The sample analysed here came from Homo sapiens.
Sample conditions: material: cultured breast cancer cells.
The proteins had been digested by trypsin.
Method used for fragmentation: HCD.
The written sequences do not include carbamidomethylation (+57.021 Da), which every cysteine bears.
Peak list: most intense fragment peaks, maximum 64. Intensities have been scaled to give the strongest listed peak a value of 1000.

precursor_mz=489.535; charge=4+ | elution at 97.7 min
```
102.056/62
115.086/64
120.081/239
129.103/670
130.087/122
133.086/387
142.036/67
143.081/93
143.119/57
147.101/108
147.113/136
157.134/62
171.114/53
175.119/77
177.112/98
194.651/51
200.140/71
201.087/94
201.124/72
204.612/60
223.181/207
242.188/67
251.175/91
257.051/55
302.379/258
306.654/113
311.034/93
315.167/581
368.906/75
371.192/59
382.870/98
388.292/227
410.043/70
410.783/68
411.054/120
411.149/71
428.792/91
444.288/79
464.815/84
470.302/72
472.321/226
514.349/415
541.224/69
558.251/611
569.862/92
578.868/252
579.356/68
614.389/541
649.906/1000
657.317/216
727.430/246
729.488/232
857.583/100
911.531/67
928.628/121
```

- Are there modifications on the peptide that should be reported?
  No reportable modification.

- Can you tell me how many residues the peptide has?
  18 residues long.

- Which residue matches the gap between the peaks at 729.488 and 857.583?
  The residue mass of lysine (K) is 128.095, which matches the gap of 128.095.

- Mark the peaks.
  102.056  imm. E
115.086  int(AA-CO)
129.103  y1-H2O
130.087  y1-NH3
143.081  int(AA)
143.119  int(VA-CO)
147.113  y1
171.114  int(VA)
194.651  y3^2
200.140  int(AK)
201.087  int(AE)
242.188  int(KL)
315.167  b3
371.192  int(EVAA)
388.292  y3
464.815  y8^2
514.349  y9^2
541.224  b5-NH3
558.251  b5
569.862  y10-H2O^2
578.868  y10^2
614.389  y11^2
649.906  y12^2
657.317  b6
729.488  y6
857.583  y7
928.628  y8

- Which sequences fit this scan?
    ADKNEVAAEVAKLLDLKK (prob. 99%)

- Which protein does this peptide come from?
  Methionine--tRNA ligase, cytoplasmic (MARS1, P56192), residues 864 to 881.

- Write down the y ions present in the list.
  y1, y3, y6, y7, y8, y9, y10, y11 and y12.

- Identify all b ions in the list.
  b3, b5 and b6.